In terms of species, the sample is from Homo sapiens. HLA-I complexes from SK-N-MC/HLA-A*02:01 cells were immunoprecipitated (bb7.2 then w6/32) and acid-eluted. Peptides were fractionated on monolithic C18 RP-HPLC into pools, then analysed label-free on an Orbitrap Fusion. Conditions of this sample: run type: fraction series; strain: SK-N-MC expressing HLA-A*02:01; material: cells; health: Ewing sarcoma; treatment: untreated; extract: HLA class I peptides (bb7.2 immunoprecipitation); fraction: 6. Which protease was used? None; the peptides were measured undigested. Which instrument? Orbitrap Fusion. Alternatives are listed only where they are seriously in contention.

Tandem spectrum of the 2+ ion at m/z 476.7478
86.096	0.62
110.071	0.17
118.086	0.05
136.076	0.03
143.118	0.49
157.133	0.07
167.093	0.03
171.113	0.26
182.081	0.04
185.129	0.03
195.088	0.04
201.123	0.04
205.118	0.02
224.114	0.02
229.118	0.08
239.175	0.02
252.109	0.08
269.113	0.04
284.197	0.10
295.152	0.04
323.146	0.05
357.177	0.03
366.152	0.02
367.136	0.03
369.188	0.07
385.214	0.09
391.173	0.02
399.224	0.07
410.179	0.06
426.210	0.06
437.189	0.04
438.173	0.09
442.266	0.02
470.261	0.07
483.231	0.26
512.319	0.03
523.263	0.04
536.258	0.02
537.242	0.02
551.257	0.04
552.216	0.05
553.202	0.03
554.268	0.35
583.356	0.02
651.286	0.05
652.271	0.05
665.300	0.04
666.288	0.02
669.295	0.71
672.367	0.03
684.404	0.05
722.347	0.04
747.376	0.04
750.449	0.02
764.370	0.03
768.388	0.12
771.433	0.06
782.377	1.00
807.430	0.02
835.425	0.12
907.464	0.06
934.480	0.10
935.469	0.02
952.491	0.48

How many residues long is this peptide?
10 residues.

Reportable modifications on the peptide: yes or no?
None.

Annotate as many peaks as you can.
y(1) +V 118.086, y(3) +HN 369.188, y(4) +G 426.210, y(5) +G 483.231, y(6) +A 554.268, y(7) +D 669.295, y(8) +L 782.377, b(2) +GI 171.113, b(3) +L 284.197, b(4) +D 399.224, b(5) +A 470.261, y(6)-NH3 537.242, y(7)-H2O 651.286, y(7)-NH3 652.271, y(8)-H2O 764.370, a(2) 143.118, a(5) 442.266, precursor 952.491, int GH-CO 167.093, int GH 195.088, int LD-CO 201.123, int HN-CO 224.114, int LD 229.118, int HN 252.109, int AGGH 323.146, int LDAG 357.177, int GGHN 366.152, imm(L/I) 86.096, imm(H) 110.071

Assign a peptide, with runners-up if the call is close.
GILDAGGHNV [0.99]

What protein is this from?
26S proteasome non-ATPase regulatory subunit 1 (PSMD1, Q99460), residues 735 to 744.

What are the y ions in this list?
y1, y3, y4, y5, y6, y7 and y8.